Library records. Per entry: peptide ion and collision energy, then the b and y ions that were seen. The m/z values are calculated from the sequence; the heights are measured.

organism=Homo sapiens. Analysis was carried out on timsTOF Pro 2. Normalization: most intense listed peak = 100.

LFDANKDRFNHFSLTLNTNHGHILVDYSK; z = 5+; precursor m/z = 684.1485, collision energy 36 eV
376.187:44 b_3+
397.208:40 y_3+
447.224:81 b_4+
480.749:28 b_8++
512.235:57 y_4+
516.280:48 y_9++
561.267:51 b_5+
611.304:66 y_5+
611.304:75 b_10++
641.831:53 y_11++
679.834:56 b_11++
692.354:40 y_12++
724.388:100 y_6+
749.376:70 y_13++
753.368:64 b_12++
796.884:33 b_13++
804.389:47 b_7+
805.918:44 y_14++
837.472:49 y_7+
853.426:56 b_14++
856.442:68 y_15++
903.950:31 b_15++
912.984:5 y_16++
956.500:85 y_17++
960.490:46 b_8+
960.492:43 b_16++
974.531:45 y_8+
1017.513:25 b_17++
1031.552:38 y_9+
1168.611:27 y_10+
1222.099:38 b_21++
1290.628:41 b_22++
1383.702:28 y_12+
1592.760:11 b_13+

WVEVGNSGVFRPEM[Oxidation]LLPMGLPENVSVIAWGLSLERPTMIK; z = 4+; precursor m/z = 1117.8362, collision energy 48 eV
415.198:68 b_3+
571.287:88 b_5+
715.895:100 y_12++
745.439:51 y_6+
751.413:62 y_13++
772.362:52 b_7+
859.422:93 b_15++
915.964:90 b_16++
928.452:69 b_9+
1319.708:82 y_24++

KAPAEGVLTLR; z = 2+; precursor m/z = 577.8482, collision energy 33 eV
297.192:34 b_3+
389.251:48 y_3+
502.335:26 y_4+
601.403:30 y_5+
658.425:38 y_6+
766.446:11 b_8+
787.467:100 y_7+
858.504:29 y_8+
955.557:60 y_9+
1026.594:20 y_10+

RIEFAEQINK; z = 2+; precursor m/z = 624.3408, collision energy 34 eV
374.240:43 y_3+
502.298:74 y_4+
546.303:53 b_4+
617.341:51 b_5+
746.383:100 b_6+
849.446:34 y_7+
874.442:71 b_7+
987.526:42 b_8+
1101.569:16 b_9+

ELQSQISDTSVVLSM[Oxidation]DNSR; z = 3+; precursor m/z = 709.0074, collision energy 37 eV
262.151:27 y_2+
371.193:44 b_3+
376.194:35 y_3+
419.690:26 y_7++
458.225:3 b_4+
469.224:40 y_8++
491.221:75 y_4+
562.274:17 y_10++
586.283:59 b_5+
638.256:51 y_5+
699.367:48 b_6+
725.288:100 y_6+
770.370:27 y_14++
786.399:20 b_7+
838.372:40 y_7+
901.426:32 b_8+
937.441:72 y_8+
1002.474:15 b_9+
1036.509:15 y_9+
1089.506:18 b_10+
1123.541:16 y_10+
1188.574:12 b_11+
1224.589:21 y_11+
1287.643:14 b_12+
1426.648:3 y_13+
1539.732:14 y_14+

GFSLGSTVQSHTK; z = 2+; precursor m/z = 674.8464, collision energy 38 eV
292.129:32 b_3+
385.219:24 y_3+
405.213:3 b_4+
462.235:24 b_5+
472.251:22 y_4+
600.310:26 y_5+
699.378:32 y_6+
800.426:23 y_7+
887.458:36 y_8+
944.480:100 y_9+
1057.564:12 y_10+
1101.532:17 b_11+
1144.596:18 y_11+

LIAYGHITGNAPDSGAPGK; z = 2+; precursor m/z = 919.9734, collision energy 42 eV
372.224:100 y_4+
518.297:79 b_5+
655.356:60 b_6+
1184.591:78 y_13+
1410.701:22 b_14+